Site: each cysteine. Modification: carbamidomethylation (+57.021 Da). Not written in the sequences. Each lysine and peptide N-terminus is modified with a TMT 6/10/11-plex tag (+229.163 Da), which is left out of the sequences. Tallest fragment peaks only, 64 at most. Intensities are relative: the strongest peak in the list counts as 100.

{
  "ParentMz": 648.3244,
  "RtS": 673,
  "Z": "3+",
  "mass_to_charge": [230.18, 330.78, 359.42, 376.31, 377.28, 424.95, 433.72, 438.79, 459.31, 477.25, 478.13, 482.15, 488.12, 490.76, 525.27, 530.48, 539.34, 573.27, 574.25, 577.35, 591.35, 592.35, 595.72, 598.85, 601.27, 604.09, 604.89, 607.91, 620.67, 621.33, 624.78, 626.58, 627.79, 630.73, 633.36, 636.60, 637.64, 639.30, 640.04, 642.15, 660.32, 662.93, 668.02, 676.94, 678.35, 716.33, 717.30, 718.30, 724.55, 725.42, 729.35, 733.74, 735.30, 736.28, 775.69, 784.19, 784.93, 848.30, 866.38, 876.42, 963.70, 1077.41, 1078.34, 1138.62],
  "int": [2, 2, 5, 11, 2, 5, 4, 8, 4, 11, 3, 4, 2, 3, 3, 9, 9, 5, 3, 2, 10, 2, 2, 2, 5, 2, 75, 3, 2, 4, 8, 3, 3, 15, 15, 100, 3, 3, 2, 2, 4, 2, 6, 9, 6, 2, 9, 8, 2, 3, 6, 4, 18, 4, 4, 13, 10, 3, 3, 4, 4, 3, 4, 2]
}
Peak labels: 376.31 -> y1, 477.25 -> y2, 591.35 -> y3, 678.35 -> y4, 735.30 -> y5, 866.38 -> y6, 433.72 -> y6++, 490.76 -> y7++, 607.91 -> y9++, 601.27 -> b3, 729.35 -> b4, 876.42 -> b5, 1077.41 -> b7, 539.34 -> b7++, 604.89 -> b8++, 633.36 -> b9++, 676.94 -> b10++, 733.74 -> b11++, 459.31 -> y2-H2O, 660.32 -> y4-H2O, 717.30 -> y5-H2O, 525.27 -> y8-H2O++, 530.48 -> b7-H2O++, 595.72 -> b8-H2O++, 377.28 -> y1 13C, 478.13 -> y2 13C, 592.35 -> y3 13C, 736.28 -> y5 13C
Match: EEIQM[Oxidation]SNMGSNTK [high, 99%]
Modifications: oxidation on M5 | Molecular formula: C73[13C]8H137N19[15N]2O29S2 | Calculated mass: 1941.9542 Da | Matched intensity: 49% | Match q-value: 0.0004 | Source protein: Catenin delta-1 (CTNND1, O60716)

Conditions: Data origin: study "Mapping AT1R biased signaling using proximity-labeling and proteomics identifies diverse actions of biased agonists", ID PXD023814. Species sampled: Homo sapiens. The sample: material: cells (streptavidin-enriched proximity-labeled proteins); genotype: doxycycline-inducible AT1R-APEX overexpression; extract: biotin-streptavidin enrichment; method: TMT multiplexed labeling, Orbitrap. The enzyme used for digestion was trypsin. Peptide fragmentation: CID. Fragments were measured at unit resolution, so match them within 0.5 m/z.